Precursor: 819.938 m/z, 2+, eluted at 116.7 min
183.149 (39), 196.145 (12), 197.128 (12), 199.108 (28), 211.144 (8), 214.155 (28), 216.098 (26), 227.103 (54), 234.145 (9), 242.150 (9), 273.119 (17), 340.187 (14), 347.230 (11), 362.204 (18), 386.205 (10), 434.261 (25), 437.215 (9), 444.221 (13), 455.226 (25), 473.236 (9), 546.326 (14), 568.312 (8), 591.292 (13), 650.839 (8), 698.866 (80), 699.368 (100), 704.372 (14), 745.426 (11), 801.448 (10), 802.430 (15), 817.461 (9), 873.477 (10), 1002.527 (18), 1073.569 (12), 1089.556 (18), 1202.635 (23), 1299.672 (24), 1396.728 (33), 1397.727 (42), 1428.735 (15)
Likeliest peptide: PLPELSEQAQALSQK, 95%
PTMs: none | Elemental formula: C71H119N19O25 | Monoisotopic mass: 1637.8625 Da | Explained intensity: 22% | Cleavages seen: 8 of 14 | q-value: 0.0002 | Species: Chlorobaculum tepidum | Peptide ends: one end was not made by the enzyme
Interpreted peaks: a2 = 183.149; y11 = 1202.635; y10 = 1089.556; y3 = 362.204; y9 = 1002.527; y13 = 1428.735; int. LPE = 340.187; y5 = 546.326; y7 = 745.426; y8 = 873.477; b2 = 211.144
Probably co-isolated: QIPPEQQIIFGPDR (2+, m/z 819.44): b2 = 242.150; y4 = 444.221; y5 = 591.292; y6 = 704.372; y7 = 817.461; y9 = 1073.569; y11 = 1299.672; y12 = 1396.728

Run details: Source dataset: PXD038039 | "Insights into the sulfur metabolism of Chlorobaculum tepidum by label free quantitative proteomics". The analysed material came from Chlorobaculum tepidum TLS. Experimental condition: material: whole cell lysate; time: 40 hours post incubation. The digestion used trypsin. Which fragmentation method? HCD.